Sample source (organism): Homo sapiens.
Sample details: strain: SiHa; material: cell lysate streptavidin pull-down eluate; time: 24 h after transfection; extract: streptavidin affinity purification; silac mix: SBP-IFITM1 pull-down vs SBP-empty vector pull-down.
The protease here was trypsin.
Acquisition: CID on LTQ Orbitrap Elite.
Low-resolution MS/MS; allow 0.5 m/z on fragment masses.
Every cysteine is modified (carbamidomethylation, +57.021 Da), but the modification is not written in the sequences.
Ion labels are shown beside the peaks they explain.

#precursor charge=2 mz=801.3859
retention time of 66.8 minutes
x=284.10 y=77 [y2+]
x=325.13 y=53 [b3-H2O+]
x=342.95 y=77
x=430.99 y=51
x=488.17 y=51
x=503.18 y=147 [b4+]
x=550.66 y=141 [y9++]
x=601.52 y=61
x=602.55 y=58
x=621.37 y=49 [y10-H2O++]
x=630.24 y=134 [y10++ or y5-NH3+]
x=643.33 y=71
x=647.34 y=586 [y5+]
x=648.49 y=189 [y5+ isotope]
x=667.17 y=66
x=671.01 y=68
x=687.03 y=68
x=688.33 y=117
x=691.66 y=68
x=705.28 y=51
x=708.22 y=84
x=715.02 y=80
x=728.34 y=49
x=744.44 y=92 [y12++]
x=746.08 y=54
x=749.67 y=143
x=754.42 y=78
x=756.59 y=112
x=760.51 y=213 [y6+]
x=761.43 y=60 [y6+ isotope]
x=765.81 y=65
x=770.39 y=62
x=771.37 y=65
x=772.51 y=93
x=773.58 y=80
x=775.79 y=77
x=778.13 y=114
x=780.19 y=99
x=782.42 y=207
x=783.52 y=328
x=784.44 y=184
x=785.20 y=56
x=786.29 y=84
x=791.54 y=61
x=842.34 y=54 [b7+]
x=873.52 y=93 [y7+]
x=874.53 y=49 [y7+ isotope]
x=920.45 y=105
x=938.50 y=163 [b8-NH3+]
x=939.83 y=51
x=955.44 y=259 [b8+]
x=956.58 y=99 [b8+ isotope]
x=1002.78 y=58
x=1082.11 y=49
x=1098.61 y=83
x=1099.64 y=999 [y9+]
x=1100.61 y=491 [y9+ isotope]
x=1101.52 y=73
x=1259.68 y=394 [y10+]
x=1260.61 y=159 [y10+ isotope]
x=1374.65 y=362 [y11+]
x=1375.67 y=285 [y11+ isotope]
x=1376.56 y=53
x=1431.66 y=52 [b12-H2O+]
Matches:
1. NLDCPELISEFMK[Label:13C(6)] (confidence 99%)
Modifications: a heavy SILAC label on K13
Precursor mass error: +0.0 ppm
Cleavages seen: 8 of 12
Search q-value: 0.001
Observed mass: 1600.757 Da